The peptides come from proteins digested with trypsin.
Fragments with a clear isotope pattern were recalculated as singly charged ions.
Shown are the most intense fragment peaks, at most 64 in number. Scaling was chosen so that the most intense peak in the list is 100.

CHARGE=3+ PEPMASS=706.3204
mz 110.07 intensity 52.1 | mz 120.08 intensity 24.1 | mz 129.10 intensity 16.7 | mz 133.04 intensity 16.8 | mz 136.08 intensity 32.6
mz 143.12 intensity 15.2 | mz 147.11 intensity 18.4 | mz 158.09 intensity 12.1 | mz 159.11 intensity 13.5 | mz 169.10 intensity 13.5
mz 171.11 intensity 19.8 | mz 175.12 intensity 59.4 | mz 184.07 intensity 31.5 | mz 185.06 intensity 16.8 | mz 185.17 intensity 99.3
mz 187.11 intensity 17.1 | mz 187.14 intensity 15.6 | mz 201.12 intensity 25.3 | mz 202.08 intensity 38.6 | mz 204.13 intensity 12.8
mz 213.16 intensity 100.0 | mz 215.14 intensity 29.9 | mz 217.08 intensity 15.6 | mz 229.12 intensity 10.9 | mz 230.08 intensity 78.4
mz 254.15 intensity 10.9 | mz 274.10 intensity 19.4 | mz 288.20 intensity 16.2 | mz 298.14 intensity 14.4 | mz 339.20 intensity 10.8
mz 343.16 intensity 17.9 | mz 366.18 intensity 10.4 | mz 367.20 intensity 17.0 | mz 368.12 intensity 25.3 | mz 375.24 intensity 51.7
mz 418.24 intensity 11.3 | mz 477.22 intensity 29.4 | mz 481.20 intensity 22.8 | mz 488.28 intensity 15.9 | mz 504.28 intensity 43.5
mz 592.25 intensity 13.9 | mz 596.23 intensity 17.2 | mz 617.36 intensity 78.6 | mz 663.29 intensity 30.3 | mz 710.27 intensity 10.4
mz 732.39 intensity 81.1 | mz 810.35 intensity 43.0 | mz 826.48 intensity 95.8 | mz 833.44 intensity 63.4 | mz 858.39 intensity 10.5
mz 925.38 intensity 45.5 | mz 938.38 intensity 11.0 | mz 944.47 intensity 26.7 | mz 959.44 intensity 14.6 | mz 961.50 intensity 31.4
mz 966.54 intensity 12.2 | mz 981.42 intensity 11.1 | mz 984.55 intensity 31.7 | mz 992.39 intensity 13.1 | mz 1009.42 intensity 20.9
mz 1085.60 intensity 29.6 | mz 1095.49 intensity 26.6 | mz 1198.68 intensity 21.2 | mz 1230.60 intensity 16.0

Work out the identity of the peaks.
175.12: y1 +R; 288.20: y2 +L; 375.24: y3 +S; 504.28: y4 +E; 617.36: y5 +L; 732.39: y6 +D; 833.44: y7 +T; 961.50: y8 +Q; 230.08: b2 +ND; 343.16: b3 +I; 710.27: b6 +DDH; 938.38: b8 +LD; 1009.42: b9 +A; 158.09: y1-17; 1230.60: y11-64; 992.39: b9-17; 202.08: a2; 981.42: a9; 366.18: int(DHL); 368.12: int(DDH); 481.20: int(IDDH); 110.07: Imm-H

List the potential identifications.
NDIDDHLDAM[Oxidation]QTDLESLR (0.99)